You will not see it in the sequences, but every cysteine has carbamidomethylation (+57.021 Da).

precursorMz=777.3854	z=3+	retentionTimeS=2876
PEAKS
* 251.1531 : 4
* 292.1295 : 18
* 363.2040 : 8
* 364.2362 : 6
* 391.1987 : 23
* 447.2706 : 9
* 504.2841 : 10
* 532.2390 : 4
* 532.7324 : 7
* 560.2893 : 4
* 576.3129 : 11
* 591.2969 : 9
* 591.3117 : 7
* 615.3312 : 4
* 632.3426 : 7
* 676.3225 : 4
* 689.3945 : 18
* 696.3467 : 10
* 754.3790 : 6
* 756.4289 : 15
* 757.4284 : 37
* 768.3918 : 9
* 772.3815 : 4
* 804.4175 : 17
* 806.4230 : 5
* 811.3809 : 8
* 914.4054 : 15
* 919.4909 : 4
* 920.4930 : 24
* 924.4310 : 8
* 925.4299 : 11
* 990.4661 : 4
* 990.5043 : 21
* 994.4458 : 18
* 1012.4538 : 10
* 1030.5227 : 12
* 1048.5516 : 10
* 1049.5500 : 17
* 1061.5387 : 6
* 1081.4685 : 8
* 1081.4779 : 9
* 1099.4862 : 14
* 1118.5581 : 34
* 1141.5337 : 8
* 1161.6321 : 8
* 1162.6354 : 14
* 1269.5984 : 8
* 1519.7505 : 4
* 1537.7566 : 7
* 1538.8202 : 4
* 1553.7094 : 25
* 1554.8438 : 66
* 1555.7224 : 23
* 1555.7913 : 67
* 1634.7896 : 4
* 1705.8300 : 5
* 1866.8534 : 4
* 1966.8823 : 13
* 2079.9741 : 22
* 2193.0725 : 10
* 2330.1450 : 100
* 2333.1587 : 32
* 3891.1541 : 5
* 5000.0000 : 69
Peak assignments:
- 447.2706: y4
- 576.3129: y5 +E
- 689.3945: y6 +I
- 804.4175: y7 +D
- 990.5043: y8 +W
- 1061.5387: y9 +A
- 1118.5581: y10 +G
- 1519.7505: y14
- 1634.7896: y15 +D
- 1705.8300: y16 +A
- 1966.8823: y18 +TC
- 2079.9741: y19 +I
- 2193.0725: y20 +L
- 251.1531: b2 +HL
- 364.2362: b3 +I
- 696.3467: b6 +TCA
- 811.3809: b7 +D
- 925.4299: b8 +N
- 1012.4538: b9 +S
- 1099.4862: b10 +S
- 1269.5984: b12 +IG
- 924.4310: y17-H2O^2
- 994.4458: b9-H2O
- 1081.4685: b10-H2O
- 1866.8534: b17-NH3
Peptide: HLITCADNSSIGAWDIESGRK (0.99)
Formula: C98H156N30O34S | Theoretical neutral mass: 2329.1121 Da | Mass error: +9.6 ppm | Explained intensity: 29% | Backbone bonds with an ion: 16 of 20 | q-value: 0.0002 | Observed mass: 2329.134 Da | Residues whose order the peaks leave open: T4-C5, S18-K21

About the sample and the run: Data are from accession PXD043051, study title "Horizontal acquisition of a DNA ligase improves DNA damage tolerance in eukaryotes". The analysed material came from Adineta vaga. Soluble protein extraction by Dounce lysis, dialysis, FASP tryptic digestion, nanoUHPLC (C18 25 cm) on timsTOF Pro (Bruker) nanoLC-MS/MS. Conditions of this sample: material: whole animal soluble protein extract. Proteolytic enzyme: trypsin. Measurements were performed with timsTOF Pro as the instrument.